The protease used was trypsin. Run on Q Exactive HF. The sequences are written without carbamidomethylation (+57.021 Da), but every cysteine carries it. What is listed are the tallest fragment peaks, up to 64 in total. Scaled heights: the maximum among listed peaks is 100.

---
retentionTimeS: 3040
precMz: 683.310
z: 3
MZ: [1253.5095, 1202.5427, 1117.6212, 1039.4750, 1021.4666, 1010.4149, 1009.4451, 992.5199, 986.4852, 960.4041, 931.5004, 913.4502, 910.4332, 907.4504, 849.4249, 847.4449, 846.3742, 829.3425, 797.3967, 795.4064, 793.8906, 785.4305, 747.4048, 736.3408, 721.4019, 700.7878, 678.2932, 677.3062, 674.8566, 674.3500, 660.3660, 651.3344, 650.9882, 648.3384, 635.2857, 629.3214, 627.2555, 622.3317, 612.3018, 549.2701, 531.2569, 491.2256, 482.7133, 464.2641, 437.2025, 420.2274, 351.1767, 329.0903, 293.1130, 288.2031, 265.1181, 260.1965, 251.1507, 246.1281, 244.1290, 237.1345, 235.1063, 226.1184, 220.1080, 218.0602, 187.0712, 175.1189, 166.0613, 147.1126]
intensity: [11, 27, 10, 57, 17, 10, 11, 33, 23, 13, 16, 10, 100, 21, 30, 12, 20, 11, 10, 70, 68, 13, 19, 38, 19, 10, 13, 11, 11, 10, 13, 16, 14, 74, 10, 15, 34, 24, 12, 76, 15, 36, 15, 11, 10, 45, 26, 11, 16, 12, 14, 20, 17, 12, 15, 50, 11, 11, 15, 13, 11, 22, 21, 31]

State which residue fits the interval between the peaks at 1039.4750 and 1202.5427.
That is a gap of 163.0677, so it matches tyrosine (Y) (residue mass 163.0633).

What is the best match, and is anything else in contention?
KDKEQGCYEDFVECLK, 99%

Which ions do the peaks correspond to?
{"y1": 147.1126, "GC internal": 218.0602, "b2-H2O": 226.1184, "b2": 244.1290, "y2": 260.1965, "YE-CO internal": 265.1181, "YE internal": 293.1130, "y3": 420.2274, "y4-H2O": 531.2569, "y4": 549.2701, "b5-NH3": 612.3018, "b10^2+": 627.2555, "b5": 629.3214, "y5": 648.3384, "precursor-H2O^3+": 677.3062, "b11^2+": 700.7878, "y6": 795.4064, "b7-NH3": 829.3425, "b7": 846.3742, "y7": 910.4332, "y15^2+": 960.4041, "b8": 1009.4451, "y8-H2O": 1021.4666, "y8": 1039.4750, "y9": 1202.5427, "b10": 1253.5095}
Probable second peptide in the scan: VHNLPEGGFLHLTTQCAR (3+), giving y1 175.1189, b2 237.1345, b3 351.1767, b4 464.2641, y6 736.3408, y7 849.4249, y8 986.4852